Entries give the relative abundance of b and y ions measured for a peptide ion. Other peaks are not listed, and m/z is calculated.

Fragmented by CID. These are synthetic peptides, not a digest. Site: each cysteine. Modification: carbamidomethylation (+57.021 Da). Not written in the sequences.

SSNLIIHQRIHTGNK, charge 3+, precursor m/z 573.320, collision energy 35
602.339 Th, 100 <y10 2+>
772.444 Th, 74 <y13 2+>
658.881 Th, 72 <y11 2+>
715.423 Th, 54 <y12 2+>
545.797 Th, 33 <y9 2+>
650.368 Th, 29 <b11 2+>
786.424 Th, 25 <b14 2+>
402.198 Th, 20 <b4>
477.267 Th, 17 <y8 2+>
556.284 Th, 17 <y5>
815.960 Th, 12 <y14 2+>
289.114 Th, 10 <b3>
419.225 Th, 6 <y4>
525.296 Th, 6 <b9 2+>
729.402 Th, 6 <b13 2+>
765.425 Th, 6 <b7>
413.238 Th, 5 <y7 2+>
628.366 Th, 4 <b6>
669.368 Th, 4 <y6>
175.071 Th, 3 <b2>
261.156 Th, 3 <y2>
700.891 Th, 3 <b12 2+>
893.484 Th, 2 <b8>
318.177 Th, 1 <y3>
383.216 Th, 1 <b7 2+>
581.838 Th, 1 <b10 2+>
825.469 Th, 1 <y7>
953.528 Th, 1 <y8>

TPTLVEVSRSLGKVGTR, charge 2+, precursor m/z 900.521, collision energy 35
580.349 Th, 100 <y11 2+>
817.489 Th, 100 <y8>
801.470 Th, 75 <y15 2+>
750.946 Th, 50 <y14 2+>
849.997 Th, 50 <y16 2+>
983.552 Th, 50 <b9>
617.373 Th, 25 <y6>
730.457 Th, 25 <y7>
734.430 Th, 25 <b14 2+>
1183.668 Th, 25 <b11>

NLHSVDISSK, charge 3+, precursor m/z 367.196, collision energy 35
321.177 Th, 100 <y3>
436.727 Th, 56 <y8 2+>
493.269 Th, 51 <y9 2+>
549.288 Th, 40 <y5>
434.261 Th, 38 <y4>
333.664 Th, 25 <b6 2+>
324.682 Th, 22 <y6 2+>
217.634 Th, 18 <y4 2+>
234.145 Th, 18 <y2>
275.148 Th, 18 <y5 2+>
666.321 Th, 14 <b6>
276.150 Th, 12 <b5 2+>
228.134 Th, 10 <b2>
390.206 Th, 10 <b7 2+>
551.294 Th, 8 <b5>
147.113 Th, 7 <y1>
183.100 Th, 5 <b3 2+>
477.238 Th, 4 <b9 2+>
161.092 Th, 3 <y3 2+>
226.616 Th, 3 <b4 2+>
368.198 Th, 3 <y7 2+>
452.225 Th, 3 <b4>
648.356 Th, 3 <y6>

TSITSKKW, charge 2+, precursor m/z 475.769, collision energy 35
649.367 Th, 100 <y5>
381.729 Th, 77 <y6 2+>
425.245 Th, 48 <y7 2+>
746.441 Th, 48 <b7>
762.451 Th, 38 <y6>
548.319 Th, 32 <y4>
205.097 Th, 26 <y1>
189.087 Th, 23 <b2>
333.192 Th, 20 <y2>
403.219 Th, 13 <b4>
461.287 Th, 12 <y3>
618.346 Th, 10 <b6>
373.724 Th, 6 <b7 2+>
325.187 Th, 5 <y5 2+>
302.171 Th, 4 <b3>
490.251 Th, 4 <b5>
849.483 Th, 3 <y7>

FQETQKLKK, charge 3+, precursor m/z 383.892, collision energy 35
437.771 Th, 100 <y7 2+>
502.282 Th, 83 <b8 2+>
276.134 Th, 45 <b2>
438.235 Th, 38 <b7 2+>
258.697 Th, 19 <y4 2+>
147.113 Th, 10 <y1>
388.292 Th, 5 <y3>
405.177 Th, 5 <b3>
516.387 Th, 5 <y4>
875.462 Th, 5 <b7>
322.726 Th, 2 <y5 2+>
506.225 Th, 2 <b4>

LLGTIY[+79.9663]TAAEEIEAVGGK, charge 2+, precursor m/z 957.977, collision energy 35
931.473 Th, 100 <y9>
1417.625 Th, 89 <y13>
1002.510 Th, 75 <y10>
1174.595 Th, 65 <y12>
802.430 Th, 45 <y8>
1073.547 Th, 45 <y11>
560.304 Th, 36 <y6>
844.893 Th, 28 <y16 2+>
1530.709 Th, 28 <y14>
673.388 Th, 27 <y7>
431.261 Th, 25 <y5>
913.443 Th, 21 <b8>
1654.798 Th, 20 <b15>
901.435 Th, 19 <y17 2+>
816.382 Th, 18 <y15 2+>
1242.565 Th, 18 <b11>
1113.523 Th, 17 <b10>
741.358 Th, 16 <b6>
842.406 Th, 16 <b7>
1355.649 Th, 14 <b12>
360.224 Th, 12 <y4>
385.245 Th, 10 <b4>
1555.729 Th, 10 <b14>
498.329 Th, 9 <b5>
984.480 Th, 9 <b9>
1688.778 Th, 9 <y16>
765.858 Th, 8 <y14 2+>
1484.692 Th, 6 <b13>
1711.819 Th, 4 <b16>
1768.840 Th, 4 <b17>
709.316 Th, 3 <y13 2+>
501.759 Th, 2 <y10 2+>
587.801 Th, 2 <y12 2+>
1631.756 Th, 2 <y15>
466.240 Th, 1 <y9 2+>

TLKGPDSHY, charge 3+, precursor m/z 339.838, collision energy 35
402.188 Th, 100 <y7 2+>
458.730 Th, 64 <y8 2+>
215.139 Th, 8 <b2>
182.081 Th, 4 <y1>
406.172 Th, 4 <y3>
418.717 Th, 4 <b8 2+>
675.273 Th, 4 <y6>
306.671 Th, 2 <b6 2+>
521.199 Th, 2 <y4>
309.630 Th, 1 <y5 2+>
400.255 Th, 1 <b4>

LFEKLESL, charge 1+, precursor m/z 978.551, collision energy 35
760.424 Th, 100 <b6>
847.456 Th, 69 <b7>
631.381 Th, 52 <b5>
718.398 Th, 23 <y6>
518.297 Th, 16 <b4>
589.356 Th, 15 <y5>
390.202 Th, 8 <b3>
865.467 Th, 7 <y7>

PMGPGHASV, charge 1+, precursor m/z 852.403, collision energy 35
648.292 Th, 100 <b7>
624.310 Th, 81 <y7>
577.255 Th, 56 <b6>
567.289 Th, 38 <y6>
735.324 Th, 37 <b8>
755.350 Th, 11 <y8>
413.214 Th, 5 <y4>
440.196 Th, 2 <b5>

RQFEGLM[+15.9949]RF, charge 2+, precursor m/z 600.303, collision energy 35
561.278 Th, 100 <b4>
517.764 Th, 74 <b8 2+>
639.328 Th, 64 <y5>
731.383 Th, 31 <b6>
1043.498 Th, 26 <y8>
582.307 Th, 19 <y4>
878.419 Th, 19 <b7>
432.235 Th, 10 <b3>
285.167 Th, 7 <b2>
322.187 Th, 7 <y2>
618.299 Th, 7 <b5>
915.439 Th, 7 <y7>
768.371 Th, 5 <y6>
469.223 Th, 2 <y3>

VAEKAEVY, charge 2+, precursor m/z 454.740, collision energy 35
727.398 Th, 100 <b7>
738.367 Th, 49 <y6>
182.081 Th, 46 <y1>
171.113 Th, 15 <b2>
628.330 Th, 14 <b6>
809.404 Th, 11 <y7>
281.150 Th, 10 <y2>
364.203 Th, 9 <b7 2+>
609.324 Th, 7 <y5>
300.155 Th, 3 <b3>
428.250 Th, 3 <b4>
410.192 Th, 2 <y3>
481.229 Th, 2 <y4>
405.206 Th, 1 <y7 2+>
499.287 Th, 1 <b5>